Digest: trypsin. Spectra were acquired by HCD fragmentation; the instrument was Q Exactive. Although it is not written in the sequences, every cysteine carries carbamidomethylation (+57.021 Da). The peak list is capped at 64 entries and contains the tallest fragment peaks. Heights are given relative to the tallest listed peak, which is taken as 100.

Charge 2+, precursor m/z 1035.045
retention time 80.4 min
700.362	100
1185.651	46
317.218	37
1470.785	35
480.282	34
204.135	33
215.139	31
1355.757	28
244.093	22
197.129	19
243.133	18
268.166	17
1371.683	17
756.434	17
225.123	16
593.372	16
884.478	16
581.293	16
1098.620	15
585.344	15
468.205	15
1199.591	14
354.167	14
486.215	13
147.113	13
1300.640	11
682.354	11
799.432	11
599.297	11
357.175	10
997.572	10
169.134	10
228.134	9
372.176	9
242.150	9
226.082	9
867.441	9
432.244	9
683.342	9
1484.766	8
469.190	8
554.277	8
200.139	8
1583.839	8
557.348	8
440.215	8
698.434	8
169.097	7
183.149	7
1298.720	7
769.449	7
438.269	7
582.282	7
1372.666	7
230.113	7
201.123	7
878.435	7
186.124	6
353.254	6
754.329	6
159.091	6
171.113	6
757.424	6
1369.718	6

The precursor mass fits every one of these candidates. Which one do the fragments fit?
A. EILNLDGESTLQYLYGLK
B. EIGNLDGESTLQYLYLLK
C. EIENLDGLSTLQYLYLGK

C fits best.

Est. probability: 99%
Peak labels:
  147.11 y1
  171.11 internal-GL
  186.12 y2-H2O
  200.14 internal-NL-CO
  201.12 internal-LS
  204.14 y2
  215.14 a2
  225.12 b2-H2O
  226.08 internal-EN-H2O
  228.13 internal-NL
  242.15 internal-LQ
  243.13 b2
  244.09 internal-EN
  317.22 y3
  354.17 b3-H2O
  357.18 internal-IEN
  372.18 b3
  440.22 internal-YLY
  468.21 b4-H2O
  469.19 b4-NH3
  480.28 y4
  486.22 b4
  581.29 b5-H2O
  582.28 b5-NH3
  599.30 b5
  754.33 b7-NH3
  756.43 y6
  997.57 y8
  1098.62 y9
  1185.65 y10
  1355.76 y12
  1470.79 y13